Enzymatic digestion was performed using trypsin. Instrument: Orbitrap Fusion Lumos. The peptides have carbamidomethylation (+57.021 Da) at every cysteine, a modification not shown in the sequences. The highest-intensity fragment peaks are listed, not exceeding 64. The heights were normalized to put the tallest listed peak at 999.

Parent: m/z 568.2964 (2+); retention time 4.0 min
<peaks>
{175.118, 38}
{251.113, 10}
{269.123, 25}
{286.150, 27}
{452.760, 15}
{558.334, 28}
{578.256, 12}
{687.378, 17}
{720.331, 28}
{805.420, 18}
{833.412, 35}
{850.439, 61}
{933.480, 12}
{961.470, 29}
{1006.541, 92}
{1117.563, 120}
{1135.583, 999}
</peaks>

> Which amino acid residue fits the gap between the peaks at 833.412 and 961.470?
Gap: 128.058 | Match: glutamine (Q) | Residue mass: 128.059

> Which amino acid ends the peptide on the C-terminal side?
Arginine (R)

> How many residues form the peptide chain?
The peptide has 9 residues.

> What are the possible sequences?
ERYEAAIQR (near certain, 99%)

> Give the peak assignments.
- y1+, 175.118
- b2-NH3+, 269.123
- b2+, 286.150
- y5+, 558.334
- b4+, 578.256
- y6+, 687.378
- b6+, 720.331
- a7+, 805.420
- b7+, 833.412
- y7+, 850.439
- a8+, 933.480
- b8+, 961.470
- y8+, 1006.541
- prec+, 1135.583

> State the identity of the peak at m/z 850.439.
m/z 850.439: y7+, the last 7 residues (YEAAIQR), charge 1+.

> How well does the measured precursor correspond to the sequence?
Compared with the calculated m/z (568.2964), the error amounts to +0.1 ppm.